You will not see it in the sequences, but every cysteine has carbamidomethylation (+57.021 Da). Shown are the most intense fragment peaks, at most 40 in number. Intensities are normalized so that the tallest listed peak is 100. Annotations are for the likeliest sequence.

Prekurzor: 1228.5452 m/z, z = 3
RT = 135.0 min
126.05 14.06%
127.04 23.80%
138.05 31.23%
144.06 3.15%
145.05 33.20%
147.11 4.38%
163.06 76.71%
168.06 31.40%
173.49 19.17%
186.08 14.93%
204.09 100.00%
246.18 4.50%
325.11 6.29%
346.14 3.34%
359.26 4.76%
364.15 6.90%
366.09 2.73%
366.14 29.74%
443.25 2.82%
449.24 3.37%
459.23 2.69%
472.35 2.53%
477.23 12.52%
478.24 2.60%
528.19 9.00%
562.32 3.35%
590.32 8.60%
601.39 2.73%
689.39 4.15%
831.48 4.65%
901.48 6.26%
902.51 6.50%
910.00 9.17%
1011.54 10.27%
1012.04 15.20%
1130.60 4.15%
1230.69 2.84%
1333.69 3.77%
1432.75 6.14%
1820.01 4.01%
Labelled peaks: 204.09: ox HexNAc, 168.06: ox HexNAc-2H2O, 138.05: ox HexNAc fragment, 366.14: ox HexHexNAc, 1012.04: Y1 2+ 13C, 186.08: ox HexNAc-H2O, 477.23: b(4), 1011.54: Y1 2+, 910.00: Y0 2+, 528.19: ox Hex2HexNAc, 590.32: b(5), 364.15: b(3), 902.51: y(8), 359.26: y(3), 831.48: y(7), 246.18: y(2), 147.11: y(1), 689.39: b(6), 1130.60: y(10), 562.32: a(5), 346.14: b(3)-H2O, 144.06: ox HexNAc fragment, 443.25: y(8)-NH3 2+, 601.39: y(5), 459.23: b(4)-H2O, 472.35: y(4)
Match: FSELIVNN[Glycan:HexNAc2Hex9]ATEELLVK
Confidence in the match: strong
Modifications: an N-glycan of composition HexNAc2Hex9 on N8
Bonds covered: 11 of 15
Species: Mus musculus
Residues whose order the peaks leave open: F1-E3, T10-E11

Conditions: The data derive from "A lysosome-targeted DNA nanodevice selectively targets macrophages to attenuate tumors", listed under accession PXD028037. organism=Mus musculus. Enzymatic digestion was performed using trypsin. Instrument: Orbitrap Fusion Lumos; fragmentation: HCD.